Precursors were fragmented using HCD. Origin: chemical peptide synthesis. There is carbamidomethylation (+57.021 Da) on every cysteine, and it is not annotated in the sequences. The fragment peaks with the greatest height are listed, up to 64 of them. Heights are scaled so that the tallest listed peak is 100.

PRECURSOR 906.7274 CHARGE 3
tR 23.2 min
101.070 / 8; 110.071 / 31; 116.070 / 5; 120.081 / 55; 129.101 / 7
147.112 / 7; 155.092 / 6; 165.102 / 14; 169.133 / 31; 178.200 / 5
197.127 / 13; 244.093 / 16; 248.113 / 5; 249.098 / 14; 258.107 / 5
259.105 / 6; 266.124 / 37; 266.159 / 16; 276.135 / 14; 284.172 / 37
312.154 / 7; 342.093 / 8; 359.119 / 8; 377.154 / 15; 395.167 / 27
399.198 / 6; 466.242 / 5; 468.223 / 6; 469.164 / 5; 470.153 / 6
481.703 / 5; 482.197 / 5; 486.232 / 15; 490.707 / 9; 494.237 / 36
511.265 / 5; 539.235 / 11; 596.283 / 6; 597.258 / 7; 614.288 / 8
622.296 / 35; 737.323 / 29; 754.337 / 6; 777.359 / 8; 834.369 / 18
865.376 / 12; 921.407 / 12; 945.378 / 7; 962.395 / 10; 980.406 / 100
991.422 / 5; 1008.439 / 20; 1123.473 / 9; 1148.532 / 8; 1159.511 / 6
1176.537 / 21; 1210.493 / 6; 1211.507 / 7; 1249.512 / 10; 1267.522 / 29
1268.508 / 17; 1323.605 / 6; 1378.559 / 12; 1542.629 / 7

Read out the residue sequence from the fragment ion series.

A precursor at m/z 906.7274 with charge 3+ means a neutral mass of 2717.160 Da.

y ions in order from the C-terminus, measured from water plus a proton (19.018):
y1 147.112: +128.094 = K
y2 284.172: +137.060 = H
y3 399.198: +115.026 = D
y4 486.232: +87.034 = S
y5 614.288: +128.056 = Q
y6 777.359: +163.071 = Y
y7 834.369: +57.010 = G
y8 921.407: +87.038 = S
y9 1008.439: +87.032 = S
y10 1123.473: +115.034 = D
y11 1210.493: +87.020 = S
y12 1267.522: +57.029 = G
Taking the last y ion from MH+ leaves 1450.65 = a gap of unknown composition

Start at 1.007 (a proton) and follow the b series from the N-terminus:
b2 266.124: +265.117 = a gap that may be H + Q (this step gives no order)
b3 395.167: +129.043 = E
b4 494.237: +99.070 = V
b5 622.296: +128.059 = Q
b6 737.323: +115.027 = D
b7 865.376: +128.053 = Q
b8 980.406: +115.030 = D
b10 1176.537: +196.131 = a gap that may be P + V (this step gives no order)
b11 1323.605: +147.068 = F

Across the two ladders, b 1323.605 to the complement of y 1267.522: 128.05 = Q

These steps get as far as <265.117>EVQDQD<196.131>FQGSDSSGYQSDHK, leaving the gaps open.

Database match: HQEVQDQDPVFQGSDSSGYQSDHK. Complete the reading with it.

265.117 = HQ (calculated 265.117)
196.131 = PV (calculated 196.121)
The whole peptide comes to 2717.159 Da, against 2717.160 measured.

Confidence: very strong
Assignments:
m/z 147.112: y1
m/z 284.172: y2
m/z 399.198: y3
m/z 486.232: y4
m/z 614.288: y5
m/z 777.359: y6
m/z 834.369: y7
m/z 921.407: y8
m/z 1008.439: y9
m/z 1123.473: y10
m/z 1210.493: y11
m/z 1267.522: y12
m/z 1542.629: y14
m/z 991.422: y18²⁺
m/z 266.124: b2
m/z 395.167: b3
m/z 494.237: b4
m/z 622.296: b5
m/z 737.323: b6
m/z 865.376: b7
m/z 980.406: b8
m/z 490.707: b8²⁺
m/z 539.235: b9²⁺
m/z 1176.537: b10
m/z 1323.605: b11
m/z 129.101: y1-H2O
m/z 266.159: y2-H2O
m/z 468.223: y4-H2O
m/z 596.283: y5-H2O
m/z 597.258: y5-NH3
m/z 1249.512: y12-H2O
m/z 1378.559: y13-NH3
m/z 248.113: b2-H2O
m/z 249.098: b2-NH3
m/z 377.154: b3-H2O
m/z 962.395: b8-H2O
m/z 481.703: b8-H2O²⁺
m/z 482.197: b8-NH3²⁺
m/z 1159.511: b10-NH3
m/z 466.242: a4
m/z 1148.532: a10
m/z 169.133: internal PV-CO
m/z 197.127: internal PV
m/z 244.093: internal QD
m/z 258.107: internal QE
m/z 276.135: internal FQ
m/z 312.154: internal DPV
m/z 359.119: internal DQD
m/z 101.070: Q immonium
m/z 110.071: H immonium
m/z 120.081: F immonium